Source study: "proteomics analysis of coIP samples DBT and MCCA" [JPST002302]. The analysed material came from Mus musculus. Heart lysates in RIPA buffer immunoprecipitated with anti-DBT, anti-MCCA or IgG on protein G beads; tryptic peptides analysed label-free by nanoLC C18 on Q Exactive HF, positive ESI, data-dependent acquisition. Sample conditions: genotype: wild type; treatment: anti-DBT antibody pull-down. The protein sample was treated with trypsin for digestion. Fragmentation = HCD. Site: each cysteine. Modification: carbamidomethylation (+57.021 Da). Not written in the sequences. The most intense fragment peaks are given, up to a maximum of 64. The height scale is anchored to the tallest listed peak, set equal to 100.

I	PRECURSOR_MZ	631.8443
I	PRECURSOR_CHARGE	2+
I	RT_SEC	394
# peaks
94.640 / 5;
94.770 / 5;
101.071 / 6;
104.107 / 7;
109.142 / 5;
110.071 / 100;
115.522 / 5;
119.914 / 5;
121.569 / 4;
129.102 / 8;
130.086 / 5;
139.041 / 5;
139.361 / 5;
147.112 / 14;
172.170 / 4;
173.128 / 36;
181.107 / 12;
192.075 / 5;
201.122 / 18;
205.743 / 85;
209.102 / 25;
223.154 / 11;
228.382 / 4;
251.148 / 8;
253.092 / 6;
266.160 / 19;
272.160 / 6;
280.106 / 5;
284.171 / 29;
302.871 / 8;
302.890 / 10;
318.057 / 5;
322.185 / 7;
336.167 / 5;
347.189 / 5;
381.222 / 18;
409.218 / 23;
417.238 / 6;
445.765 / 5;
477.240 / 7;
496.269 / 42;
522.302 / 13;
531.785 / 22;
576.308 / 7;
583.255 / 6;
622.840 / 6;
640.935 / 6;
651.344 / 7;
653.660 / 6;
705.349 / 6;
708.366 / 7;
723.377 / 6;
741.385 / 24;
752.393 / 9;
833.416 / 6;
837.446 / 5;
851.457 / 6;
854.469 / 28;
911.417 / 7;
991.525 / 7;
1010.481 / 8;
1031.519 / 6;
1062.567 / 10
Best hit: TVAHIQ(+0.98)TVQHK (98%)
Modifications: deamidation on Q6; Precursor mass error: -3.0 ppm; Explained intensity: 66%; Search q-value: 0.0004; Source protein: Long-chain specific acyl-CoA dehydrogenase, mitochondrial (Acadl, P51174); Location: 323-333; Taxon: Mus musculus; Neutral mass: 1261.674 Da; Order not fixed by the main ion series: T1-V2
Marked peaks: immonium Q = 101.071, immonium H = 110.071, y1-H2O = 129.102, y1-NH3 = 130.086, y1 = 147.112, a2 = 173.128, internal AH-CO = 181.107, b2 = 201.122, internal AH = 209.102, internal HI-CO = 223.154, internal HI = 251.148, y2-H2O = 266.160, b3 = 272.160, y2 = 284.171, internal AHI = 322.185, a4 = 381.222, b4 = 409.218, y8++ = 496.269, b5 = 522.302, y9++ = 531.785, prec-H2O++ = 622.840, b6 = 651.344, y6-H2O = 723.377, y6 = 741.385, b7 = 752.393, y7-NH3 = 837.446, b8 = 851.457, y7 = 854.469, y8 = 991.525, y9 = 1062.567